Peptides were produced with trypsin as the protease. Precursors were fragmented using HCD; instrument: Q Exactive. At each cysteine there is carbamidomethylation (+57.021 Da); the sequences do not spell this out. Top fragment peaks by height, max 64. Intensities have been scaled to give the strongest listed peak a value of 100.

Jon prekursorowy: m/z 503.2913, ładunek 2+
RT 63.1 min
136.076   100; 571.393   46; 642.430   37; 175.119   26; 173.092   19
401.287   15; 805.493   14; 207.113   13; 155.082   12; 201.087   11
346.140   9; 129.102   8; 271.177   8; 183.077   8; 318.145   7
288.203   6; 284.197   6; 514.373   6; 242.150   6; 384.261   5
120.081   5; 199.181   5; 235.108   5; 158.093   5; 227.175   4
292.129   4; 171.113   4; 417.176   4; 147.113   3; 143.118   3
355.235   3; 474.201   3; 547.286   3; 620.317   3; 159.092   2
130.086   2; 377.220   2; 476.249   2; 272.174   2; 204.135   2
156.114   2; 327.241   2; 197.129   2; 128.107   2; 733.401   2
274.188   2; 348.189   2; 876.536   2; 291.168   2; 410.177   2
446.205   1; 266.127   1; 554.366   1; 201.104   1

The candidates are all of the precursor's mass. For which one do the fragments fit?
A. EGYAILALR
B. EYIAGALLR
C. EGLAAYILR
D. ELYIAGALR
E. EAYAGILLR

Choice E, EAYAGILLR. The b and y ion matches total 3 for A, 4 for B, 4 for C, 3 for D and 9 for E.

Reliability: 99%
Interpreted peaks: imm. Y at 136.076; GI-CO internal at 143.118; y1-NH3 at 158.093; GI internal at 171.113; a2 at 173.092; y1 at 175.119; b2-H2O at 183.077; IL-CO internal at 199.181; b2 at 201.087; AY-CO internal at 207.113; IL internal at 227.175; AY internal at 235.108; AGI internal at 242.150; y2-NH3 at 271.177; GIL internal at 284.197; y2 at 288.203; YAG internal at 292.129; b3-H2O at 346.140; AGIL internal at 355.235; y3-NH3 at 384.261; y3 at 401.287; b4-H2O at 417.176; b5-H2O at 474.201; y4 at 514.373; y5-NH3 at 554.366; y5 at 571.393; y6 at 642.430; y7 at 805.493; y8 at 876.536